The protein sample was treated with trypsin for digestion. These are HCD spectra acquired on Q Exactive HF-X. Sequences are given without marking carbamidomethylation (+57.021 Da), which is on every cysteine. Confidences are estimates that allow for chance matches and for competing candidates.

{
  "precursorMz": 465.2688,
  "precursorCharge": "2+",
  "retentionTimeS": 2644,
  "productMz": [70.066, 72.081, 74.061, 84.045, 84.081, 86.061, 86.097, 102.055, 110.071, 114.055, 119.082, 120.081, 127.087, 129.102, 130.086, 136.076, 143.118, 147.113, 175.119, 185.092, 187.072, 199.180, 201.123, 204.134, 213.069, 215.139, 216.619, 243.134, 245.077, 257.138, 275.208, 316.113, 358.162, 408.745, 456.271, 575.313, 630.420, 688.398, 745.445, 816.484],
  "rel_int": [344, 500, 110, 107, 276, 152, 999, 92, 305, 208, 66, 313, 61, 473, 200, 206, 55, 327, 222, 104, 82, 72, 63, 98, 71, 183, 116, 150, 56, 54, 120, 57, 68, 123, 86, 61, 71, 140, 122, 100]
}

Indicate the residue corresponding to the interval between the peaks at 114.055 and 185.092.
The match is alanine (A): gap 71.037, residue mass 71.037.

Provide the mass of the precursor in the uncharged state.
Multiplying (m/z − 1.00728) by 2 gives a neutral mass of 928.523 Da.

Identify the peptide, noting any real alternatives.
- (+42.01)-AADELIKK [99%]

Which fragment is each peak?
y1: 147.113
y2: 275.208
y5: 630.420
y6: 745.445
y7: 816.484
y7^2: 408.745
b1: 114.055
b2: 185.092
y1-H2O: 129.102
y1-NH3: 130.086
a1: 86.061
int(ADE): 316.113
int(DEL): 358.162
Imm-E-H2O: 84.045
Imm-K-NH3: 84.081
Imm-L/I: 86.097
Imm-E: 102.055

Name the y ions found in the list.
y1, y2, y5, y6 and y7.

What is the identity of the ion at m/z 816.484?
The peak at m/z 816.484 is y7: the last 7 residues (ADELIKK), charge 1+.